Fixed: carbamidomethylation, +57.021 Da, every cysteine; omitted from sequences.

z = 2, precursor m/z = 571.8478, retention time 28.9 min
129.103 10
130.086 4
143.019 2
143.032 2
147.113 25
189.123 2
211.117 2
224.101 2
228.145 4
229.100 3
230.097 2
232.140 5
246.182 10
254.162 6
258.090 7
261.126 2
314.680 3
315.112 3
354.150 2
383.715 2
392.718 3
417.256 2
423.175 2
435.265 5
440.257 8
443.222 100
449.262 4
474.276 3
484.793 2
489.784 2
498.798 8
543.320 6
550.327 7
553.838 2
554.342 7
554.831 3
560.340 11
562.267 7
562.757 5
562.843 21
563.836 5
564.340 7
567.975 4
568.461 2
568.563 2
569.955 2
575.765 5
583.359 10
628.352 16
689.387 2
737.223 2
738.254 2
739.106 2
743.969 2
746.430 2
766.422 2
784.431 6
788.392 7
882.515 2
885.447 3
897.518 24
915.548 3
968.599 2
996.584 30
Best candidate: ARLLEGGSLVK
Confidence: 99%
Alternatives: none in contention
Mods: none | Precursor mass error: -0.8 ppm | Matched intensity: 44%
Peak labels: y1+ +K (147.113); y2+ +V (246.182); y6+ (560.340); y7+ +E (689.387); y9+ +LL (915.548); b2+ +AR (228.145); b5+ +LLE (583.359); b8+ +GGS (784.431); b8++ (392.718); b9+ +L (897.518); b9++ (449.262); b10+ +V (996.584); b10++ (498.798); y1-H2O+ (129.103); y1-NH3+ (130.086); y6-NH3+ (543.320); b2-NH3+ (211.117); b8-H2O+ (766.422); b8-H2O++ (383.715); b9-H2O++ (440.257); b10-H2O++ (489.784); precursor-H2O++ (562.843)

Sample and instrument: Sample details: run type: standard. Dissociation method: HCD. Material: synthetic peptides.